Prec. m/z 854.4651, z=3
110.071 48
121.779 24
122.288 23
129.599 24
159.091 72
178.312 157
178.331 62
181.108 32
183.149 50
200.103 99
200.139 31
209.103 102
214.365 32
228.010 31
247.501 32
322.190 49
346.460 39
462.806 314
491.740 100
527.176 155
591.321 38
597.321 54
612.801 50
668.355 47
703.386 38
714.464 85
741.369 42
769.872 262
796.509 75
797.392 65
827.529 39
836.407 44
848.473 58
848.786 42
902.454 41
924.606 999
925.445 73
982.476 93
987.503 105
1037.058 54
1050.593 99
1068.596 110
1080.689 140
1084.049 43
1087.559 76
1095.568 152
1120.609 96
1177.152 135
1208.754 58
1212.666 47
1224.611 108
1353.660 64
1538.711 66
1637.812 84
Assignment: HAIFQAEQGLEEQGVPIGAALVRK, confident
PTMs: none; Calculated monoisotopic mass: 2560.3762 Da; Mass error: -1.1 ppm; Source protein: Cytosine deaminase (FGENESH: predicted gene_6.73, A0A0K3CFL8); Residues: 26-49
Fragment assignments: y7 (714.464), y9 (924.606), y9++ (462.806), y11 (1080.689), y12 (1208.754), y21++ (1120.609), y22++ (1177.152), y23++ (1212.666), b2 (209.103), b3 (322.190), b5 (597.321), b6 (668.355), b7 (797.392), b8 (925.445), b9 (982.476), b9++ (491.740), b10 (1095.568), b11 (1224.611), b11++ (612.801), b12 (1353.660), b13++ (741.369), b14 (1538.711), b14++ (769.872), b15 (1637.812), a2 (181.108), precursor-H2O+++ (848.473), precursor-NH3+++ (848.786), internal QA (200.103), imm(H) (110.071)

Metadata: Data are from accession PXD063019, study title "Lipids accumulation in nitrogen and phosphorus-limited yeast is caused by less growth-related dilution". The study covers Yarrowia lipolytica and Rhodotorula toruloides. Sample conditions: strain: IFO0880; material: cells; method: label-free data-dependent acquisition, Orbitrap Fusion Lumos. Cleavage enzyme: trypsin. How were the ions fragmented? By HCD.